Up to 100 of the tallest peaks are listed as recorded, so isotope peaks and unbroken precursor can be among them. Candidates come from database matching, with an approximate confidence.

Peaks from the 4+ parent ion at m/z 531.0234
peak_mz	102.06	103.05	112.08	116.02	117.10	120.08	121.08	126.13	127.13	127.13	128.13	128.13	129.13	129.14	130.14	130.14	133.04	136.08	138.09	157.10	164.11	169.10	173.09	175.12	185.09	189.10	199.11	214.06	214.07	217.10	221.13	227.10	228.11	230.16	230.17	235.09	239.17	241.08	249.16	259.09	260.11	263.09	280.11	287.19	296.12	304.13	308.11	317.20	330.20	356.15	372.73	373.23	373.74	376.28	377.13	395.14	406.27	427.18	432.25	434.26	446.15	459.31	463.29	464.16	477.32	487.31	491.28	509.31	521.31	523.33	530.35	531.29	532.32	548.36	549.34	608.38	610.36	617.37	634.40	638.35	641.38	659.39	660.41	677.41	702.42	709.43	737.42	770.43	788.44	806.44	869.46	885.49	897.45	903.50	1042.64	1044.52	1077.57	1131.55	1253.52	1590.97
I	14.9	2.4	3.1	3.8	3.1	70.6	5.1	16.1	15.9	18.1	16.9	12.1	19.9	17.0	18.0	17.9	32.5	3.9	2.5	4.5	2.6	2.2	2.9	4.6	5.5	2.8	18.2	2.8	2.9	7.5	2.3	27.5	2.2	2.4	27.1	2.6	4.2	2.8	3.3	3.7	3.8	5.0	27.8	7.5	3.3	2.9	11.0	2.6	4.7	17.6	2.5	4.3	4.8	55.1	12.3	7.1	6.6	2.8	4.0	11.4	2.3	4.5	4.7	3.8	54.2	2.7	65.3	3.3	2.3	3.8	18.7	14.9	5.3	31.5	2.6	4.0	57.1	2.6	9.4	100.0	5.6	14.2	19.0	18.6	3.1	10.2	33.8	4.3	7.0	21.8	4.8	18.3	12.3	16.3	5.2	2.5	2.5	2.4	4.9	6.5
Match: [TMT6plex]-GFGFVC[Carbamidomethyl]FSSPEEATK[TMT6plex], high, 99%
Mods: a TMT 6/10/11-plex tag on the N-terminus, carbamidomethylation on C6 and a TMT 6/10/11-plex tag on K15
Calculated mass: 2120.0654 Da
Share of listed intensity explained: 85%
Bond coverage: 14 of 14
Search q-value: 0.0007
Measured neutral mass: 2120.064 Da
Assigned peaks: 376.28 -> y1, 477.32 -> y2, 239.17 -> y2++, 548.36 -> y3, 677.41 -> y4, 806.44 -> y5, 903.50 -> y6, 1077.57 -> y8, 287.19 -> b1, 434.26 -> b2, 491.28 -> b3, 638.35 -> b4, 737.42 -> b5, 897.45 -> b6, 1044.52 -> b7, 1131.55 -> b8, 459.31 -> y2-H2O, 230.16 -> y2-H2O++, 530.35 -> y3-H2O, 659.39 -> y4-H2O, 330.20 -> y4-H2O++, 788.44 -> y5-H2O, 885.49 -> y6-H2O, 406.27 -> a2, 463.29 -> a3, 610.36 -> a4, 709.43 -> a5, 869.46 -> a6, 157.10 -> SP-CO internal, 173.09 -> AT internal, 185.09 -> SP internal, 199.11 -> PE-CO internal, 227.10 -> PE internal, 241.08 -> EE-H2O internal, 259.09 -> EE internal, 260.11 -> VC[Carbamidomethyl] internal, 280.11 -> C[Carbamidomethyl]F-CO internal, 308.11 -> C[Carbamidomethyl]F internal, 356.15 -> PEE internal, 377.13 -> C[Carbamidomethyl]FS-H2O internal, 395.14 -> C[Carbamidomethyl]FS internal, 427.18 -> PEEA internal, 102.06 -> Imm-E, 120.08 -> Imm-F, 133.04 -> Imm-C(cam), 230.17 -> intact tag, 126.13 -> reporter, 127.13 -> reporter, 127.13 -> reporter, 128.13 -> reporter, 128.13 -> reporter, 129.13 -> reporter, 129.14 -> reporter, 130.14 -> reporter, 130.14 -> reporter, 121.08 -> Imm-F iso1, 228.11 -> PE internal iso1

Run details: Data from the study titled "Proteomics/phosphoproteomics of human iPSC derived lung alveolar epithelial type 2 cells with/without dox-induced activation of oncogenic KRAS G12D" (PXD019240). The origin of the sample is Homo sapiens. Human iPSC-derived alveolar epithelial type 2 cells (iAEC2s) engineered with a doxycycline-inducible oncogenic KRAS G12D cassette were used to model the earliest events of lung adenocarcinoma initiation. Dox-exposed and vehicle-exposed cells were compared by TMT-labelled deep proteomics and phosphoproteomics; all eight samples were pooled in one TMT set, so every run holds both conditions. Sample conditions: strain: iPSC line with NKX2-1 GFP and SFTPC tdTomato reporters; material: iPSC-derived alveolar epithelial type 2 cells; genotype: doxycycline-inducible KRAS G12D in AAVS1; extract: whole proteome; tmt mix: doxycycline vs vehicle. Proteolysis was carried out with trypsin. Instrument used: Q Exactive HF-X. The software merged each recognised isotope cluster into one peak at charge 1.